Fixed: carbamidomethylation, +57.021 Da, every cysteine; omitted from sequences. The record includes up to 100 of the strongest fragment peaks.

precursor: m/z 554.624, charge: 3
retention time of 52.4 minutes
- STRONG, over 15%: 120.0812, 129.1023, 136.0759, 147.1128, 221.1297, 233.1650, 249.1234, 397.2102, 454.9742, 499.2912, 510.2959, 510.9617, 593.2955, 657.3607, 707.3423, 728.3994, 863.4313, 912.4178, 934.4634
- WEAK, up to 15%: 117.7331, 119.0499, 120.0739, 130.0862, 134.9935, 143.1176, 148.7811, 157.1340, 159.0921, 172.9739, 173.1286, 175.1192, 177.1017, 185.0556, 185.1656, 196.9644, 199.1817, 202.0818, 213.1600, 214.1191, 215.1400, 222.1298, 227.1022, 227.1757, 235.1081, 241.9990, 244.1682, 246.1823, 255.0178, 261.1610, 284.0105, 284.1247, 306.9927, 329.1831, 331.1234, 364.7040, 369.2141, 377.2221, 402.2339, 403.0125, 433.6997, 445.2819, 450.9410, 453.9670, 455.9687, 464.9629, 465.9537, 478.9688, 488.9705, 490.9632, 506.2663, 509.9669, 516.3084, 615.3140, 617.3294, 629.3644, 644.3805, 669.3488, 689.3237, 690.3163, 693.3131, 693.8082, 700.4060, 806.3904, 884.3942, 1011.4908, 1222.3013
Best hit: PEGLIFAAGVNSEMVK - secure, 99%
From protein: WD repeat-containing protein 82 (WDR82, Q6UXN9) | Location: 157-172 | Neutral mass: 1660.850 Da
What each peak is: 120.08 [imm. F], 129.10 [y1-H2O], 130.09 [y1-NH3], 147.11 [y1], 227.10 [b2], 246.18 [y2], 284.12 [b3], 331.12 [int NSE], 369.21 [a4], 377.22 [y3], 397.21 [b4], 445.28 [int LIFA], 506.27 [y4], 510.30 [b5], 593.30 [y5], 629.36 [a6], 657.36 [b6], 689.32 [y6-H2O], 690.32 [y6-NH3], 700.41 [a7], 707.34 [y6], 728.40 [b7], 863.43 [y8], 934.46 [y9]

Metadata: Organism: Homo sapiens. Frag. method: HCD.